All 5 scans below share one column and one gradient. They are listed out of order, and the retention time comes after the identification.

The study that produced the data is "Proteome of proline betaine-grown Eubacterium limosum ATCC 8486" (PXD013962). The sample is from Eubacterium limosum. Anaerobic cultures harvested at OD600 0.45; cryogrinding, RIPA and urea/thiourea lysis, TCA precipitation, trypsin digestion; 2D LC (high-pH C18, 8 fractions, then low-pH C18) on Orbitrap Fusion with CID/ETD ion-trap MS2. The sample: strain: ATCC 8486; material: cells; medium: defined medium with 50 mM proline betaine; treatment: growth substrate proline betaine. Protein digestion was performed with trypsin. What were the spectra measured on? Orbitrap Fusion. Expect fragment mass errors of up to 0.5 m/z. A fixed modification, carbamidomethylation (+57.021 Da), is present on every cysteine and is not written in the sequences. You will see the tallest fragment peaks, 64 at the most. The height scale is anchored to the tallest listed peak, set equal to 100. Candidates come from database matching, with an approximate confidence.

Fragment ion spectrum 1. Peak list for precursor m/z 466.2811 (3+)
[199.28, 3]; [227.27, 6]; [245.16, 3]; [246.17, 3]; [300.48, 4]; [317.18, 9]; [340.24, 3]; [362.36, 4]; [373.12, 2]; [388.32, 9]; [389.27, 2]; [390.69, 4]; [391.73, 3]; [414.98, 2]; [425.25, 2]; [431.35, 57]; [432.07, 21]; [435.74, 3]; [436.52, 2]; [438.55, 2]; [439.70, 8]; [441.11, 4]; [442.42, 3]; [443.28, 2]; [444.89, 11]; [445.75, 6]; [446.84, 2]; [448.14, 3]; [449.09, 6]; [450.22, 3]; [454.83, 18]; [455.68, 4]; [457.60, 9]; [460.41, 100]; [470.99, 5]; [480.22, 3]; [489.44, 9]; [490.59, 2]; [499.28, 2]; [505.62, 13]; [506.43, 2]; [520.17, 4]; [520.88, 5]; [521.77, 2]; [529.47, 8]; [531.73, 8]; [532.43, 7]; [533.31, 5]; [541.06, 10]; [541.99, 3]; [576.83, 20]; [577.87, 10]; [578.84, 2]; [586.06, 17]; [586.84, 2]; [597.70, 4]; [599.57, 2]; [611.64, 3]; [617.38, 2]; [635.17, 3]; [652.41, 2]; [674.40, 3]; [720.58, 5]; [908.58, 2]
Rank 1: ILIVGGVAGGATAAAR (0.99)
Fragment annotation:
460.41  precursor-H2O^3
576.83  b14^2 or y14-H2O^2
454.83  b11^2
586.06  y14^2
505.62  b12^2
541.06  b13^2
388.32  y4
317.18  y3
489.44  y5
529.47  y13^2
227.27  b2
674.40  y8
340.24  b3
199.28  a2
490.59  y5 13C
617.38  y7
908.58  b11
652.41  b7
389.27  y4 13C
Retention time: 27.1 min

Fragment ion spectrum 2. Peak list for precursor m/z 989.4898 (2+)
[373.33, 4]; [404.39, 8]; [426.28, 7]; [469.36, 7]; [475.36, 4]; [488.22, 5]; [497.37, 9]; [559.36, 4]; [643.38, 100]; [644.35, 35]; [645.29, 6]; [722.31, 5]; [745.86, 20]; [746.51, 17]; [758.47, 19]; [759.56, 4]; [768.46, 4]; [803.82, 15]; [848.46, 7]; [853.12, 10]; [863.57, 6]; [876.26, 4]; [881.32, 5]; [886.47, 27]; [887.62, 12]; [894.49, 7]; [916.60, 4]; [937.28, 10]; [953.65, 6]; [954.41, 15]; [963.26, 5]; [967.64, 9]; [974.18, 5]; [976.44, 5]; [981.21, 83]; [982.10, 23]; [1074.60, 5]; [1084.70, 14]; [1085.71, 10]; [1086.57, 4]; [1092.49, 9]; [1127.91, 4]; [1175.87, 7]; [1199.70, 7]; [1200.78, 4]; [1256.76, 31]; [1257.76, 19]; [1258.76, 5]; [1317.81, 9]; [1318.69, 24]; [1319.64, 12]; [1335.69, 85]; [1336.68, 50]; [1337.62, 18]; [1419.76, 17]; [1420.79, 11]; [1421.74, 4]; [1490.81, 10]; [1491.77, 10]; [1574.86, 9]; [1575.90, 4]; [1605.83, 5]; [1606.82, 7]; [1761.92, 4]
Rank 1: CLVDAYGDVVKDPAAWAK (0.99)
Fragment annotation:
643.38  y6
1335.69  b12
1336.68  b12 13C
644.35  y6 13C
1256.76  y12
886.47  y8
1318.69  b12-NH3
745.86  y14^2
758.47  y7
1257.76  y12 13C
1419.76  y13
803.82  y15^2
1084.70  y10
887.62  y8 13C
1319.64  b12-NH3 13C
1420.79  y13 13C
1490.81  y14
1491.77  y14 13C
1085.71  y10 13C
853.12  y16^2
1317.81  b12-H2O
967.64  y9-H2O
1092.49  b10
1574.86  b15
404.39  y3
894.49  b8
1199.70  y11
488.22  b4
976.44  b9-NH3
722.31  b6
1074.60  b10-H2O
1605.83  y15
559.36  b5
475.36  y4
916.60  b17^2
759.56  y7 13C
876.26  b8-H2O
1200.78  y11 13C
1575.90  b15 13C
373.33  b3
Retention time: 30.7 min

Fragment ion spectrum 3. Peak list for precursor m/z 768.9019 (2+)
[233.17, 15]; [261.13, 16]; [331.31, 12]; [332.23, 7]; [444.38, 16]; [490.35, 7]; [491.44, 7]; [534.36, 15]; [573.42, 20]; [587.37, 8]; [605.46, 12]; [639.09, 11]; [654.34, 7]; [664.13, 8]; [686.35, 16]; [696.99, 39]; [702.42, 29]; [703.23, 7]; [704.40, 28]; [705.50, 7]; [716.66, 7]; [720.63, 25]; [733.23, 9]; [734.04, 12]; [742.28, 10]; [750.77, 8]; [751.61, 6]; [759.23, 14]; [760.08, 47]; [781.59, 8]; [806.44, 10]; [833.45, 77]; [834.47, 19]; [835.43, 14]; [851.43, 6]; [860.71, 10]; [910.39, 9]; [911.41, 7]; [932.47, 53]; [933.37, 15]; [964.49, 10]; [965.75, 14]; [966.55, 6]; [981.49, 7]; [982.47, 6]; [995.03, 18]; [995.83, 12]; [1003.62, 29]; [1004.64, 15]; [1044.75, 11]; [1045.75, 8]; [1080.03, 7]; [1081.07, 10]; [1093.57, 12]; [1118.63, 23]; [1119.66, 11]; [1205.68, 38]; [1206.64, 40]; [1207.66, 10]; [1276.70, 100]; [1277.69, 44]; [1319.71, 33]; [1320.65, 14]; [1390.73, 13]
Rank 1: FIASDAVMEELIAK (0.99)
Fragment annotation:
1276.70  y12
833.45  y7
932.47  y8
760.08  precursor-H2O^2
1277.69  y12 13C
1206.64  b11
1205.68  y11
1319.71  b12
1003.62  y9
702.42  y6
704.40  b7
1118.63  y10
573.42  y5
834.47  y7 13C
261.13  b2
686.35  b7-H2O
444.38  y4
233.17  a2
534.36  b5
933.37  y8 13C
1004.64  y9 13C
1320.65  b12 13C
1390.73  b13
331.31  y3
1093.57  b10
605.46  b6
1119.66  y10 13C
639.09  y12^2
1207.66  b11 13C
964.49  b9
587.37  b6-H2O
332.23  b3
705.50  b7 13C
703.23  y6 13C
Retention time: 34.8 min

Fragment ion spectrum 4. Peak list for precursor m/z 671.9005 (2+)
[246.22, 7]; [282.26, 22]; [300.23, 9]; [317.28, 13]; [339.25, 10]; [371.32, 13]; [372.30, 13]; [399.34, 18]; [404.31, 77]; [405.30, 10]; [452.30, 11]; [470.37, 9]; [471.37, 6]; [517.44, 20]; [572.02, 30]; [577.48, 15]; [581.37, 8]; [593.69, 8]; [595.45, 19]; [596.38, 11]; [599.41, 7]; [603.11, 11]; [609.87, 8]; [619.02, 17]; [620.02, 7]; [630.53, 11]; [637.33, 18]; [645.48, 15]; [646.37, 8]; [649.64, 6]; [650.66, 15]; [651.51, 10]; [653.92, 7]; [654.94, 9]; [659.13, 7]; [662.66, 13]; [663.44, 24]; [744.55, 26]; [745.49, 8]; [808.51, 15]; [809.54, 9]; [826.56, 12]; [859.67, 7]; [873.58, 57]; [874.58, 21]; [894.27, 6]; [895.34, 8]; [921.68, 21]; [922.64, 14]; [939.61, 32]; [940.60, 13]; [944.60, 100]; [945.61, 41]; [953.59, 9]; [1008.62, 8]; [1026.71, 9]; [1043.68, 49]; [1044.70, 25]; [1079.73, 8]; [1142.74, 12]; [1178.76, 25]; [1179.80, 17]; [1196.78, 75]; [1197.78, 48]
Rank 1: ISVVAENIISAVK (0.99)
Fragment annotation:
944.60  y9
404.31  y4
1196.78  b12
873.58  y8
1043.68  y10
1197.78  b12 13C
945.61  y9 13C
939.61  b9
572.02  y11^2
744.55  y7
1178.76  b12-H2O
1044.70  y10 13C
282.26  b3-H2O
921.68  b9-H2O
874.58  y8 13C
517.44  y5
399.34  b4
1179.80  b12-H2O 13C
808.51  b8-H2O
317.28  y3
371.32  a4
940.60  b9 13C
826.56  b8
1142.74  y11
630.53  y6
452.30  b5-H2O
405.30  y4 13C
1026.71  b10
300.23  b3
470.37  b5
1008.62  b10-H2O
581.37  b6-H2O
745.49  y7 13C
1079.73  b11-H2O
599.41  b6
246.22  y2
Retention time: 31.3 min

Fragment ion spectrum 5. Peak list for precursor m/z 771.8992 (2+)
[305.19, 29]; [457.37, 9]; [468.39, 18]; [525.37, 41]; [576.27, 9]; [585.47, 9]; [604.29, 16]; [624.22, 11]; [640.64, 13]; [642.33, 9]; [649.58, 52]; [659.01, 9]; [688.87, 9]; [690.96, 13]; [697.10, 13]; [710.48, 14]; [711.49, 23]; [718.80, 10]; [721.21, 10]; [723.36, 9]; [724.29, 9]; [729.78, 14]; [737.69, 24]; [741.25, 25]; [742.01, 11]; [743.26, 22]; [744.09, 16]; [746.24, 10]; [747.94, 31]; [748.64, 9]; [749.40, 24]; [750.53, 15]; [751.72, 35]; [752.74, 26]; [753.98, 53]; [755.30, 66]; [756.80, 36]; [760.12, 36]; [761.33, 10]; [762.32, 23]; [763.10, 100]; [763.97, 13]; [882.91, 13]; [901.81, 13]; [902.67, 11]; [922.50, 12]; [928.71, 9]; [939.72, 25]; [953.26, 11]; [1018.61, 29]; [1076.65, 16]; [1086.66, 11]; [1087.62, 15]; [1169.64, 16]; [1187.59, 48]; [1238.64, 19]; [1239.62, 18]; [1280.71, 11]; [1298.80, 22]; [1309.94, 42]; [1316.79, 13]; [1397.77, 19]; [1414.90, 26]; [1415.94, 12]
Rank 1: KVQTFNNSVGYASK (0.99)
Fragment annotation:
763.10  precursor-H2O^2
649.58  y12-H2O^2
1187.59  y11
1309.94  b12
525.37  y5
305.19  y3
1018.61  b9
1414.90  y13
939.72  y9
711.49  y7
1238.64  b11
1397.77  y13-NH3
1239.62  b11 13C
468.39  y4
1169.64  y11-H2O
604.29  b5
1415.94  y13 13C
922.50  y9-NH3
1086.66  y10
624.22  y6
457.37  b4
Retention time: 20.0 min